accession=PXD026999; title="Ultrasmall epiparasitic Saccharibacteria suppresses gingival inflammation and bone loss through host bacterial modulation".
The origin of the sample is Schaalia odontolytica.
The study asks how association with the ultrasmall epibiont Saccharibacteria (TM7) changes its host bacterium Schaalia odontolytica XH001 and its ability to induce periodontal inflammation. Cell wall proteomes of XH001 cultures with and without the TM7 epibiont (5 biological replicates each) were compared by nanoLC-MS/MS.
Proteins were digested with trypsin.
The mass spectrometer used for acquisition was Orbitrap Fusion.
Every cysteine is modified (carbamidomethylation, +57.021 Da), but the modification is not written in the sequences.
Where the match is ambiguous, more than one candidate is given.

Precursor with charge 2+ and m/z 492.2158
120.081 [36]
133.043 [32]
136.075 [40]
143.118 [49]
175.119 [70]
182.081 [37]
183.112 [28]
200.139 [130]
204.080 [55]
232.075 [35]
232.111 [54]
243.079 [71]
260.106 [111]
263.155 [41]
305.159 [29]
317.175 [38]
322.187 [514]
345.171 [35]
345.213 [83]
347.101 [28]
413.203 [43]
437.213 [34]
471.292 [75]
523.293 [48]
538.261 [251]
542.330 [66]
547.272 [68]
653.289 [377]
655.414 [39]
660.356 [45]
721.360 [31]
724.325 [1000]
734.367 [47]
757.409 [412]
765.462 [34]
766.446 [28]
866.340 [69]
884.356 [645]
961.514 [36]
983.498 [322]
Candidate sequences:
* VCADTDFR (prob. 0.99)
Modifications: only the fixed ones | Calculated mass: 982.4178 Da | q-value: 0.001 | Measured neutral mass: 982.417 Da
Fragment annotation: [(120.081, "immonium F"), (133.043, "immonium C(cam)"), (175.119, "y1"), (204.080, "CA-CO internal"), (232.075, "CA internal"), (232.111, "a2"), (260.106, "b2"), (305.159, "y2-NH3"), (322.187, "y2"), (347.101, "CAD internal"), (437.213, "y3"), (538.261, "y4"), (653.289, "y5"), (724.325, "y6"), (866.340, "y7-H2O"), (884.356, "y7")]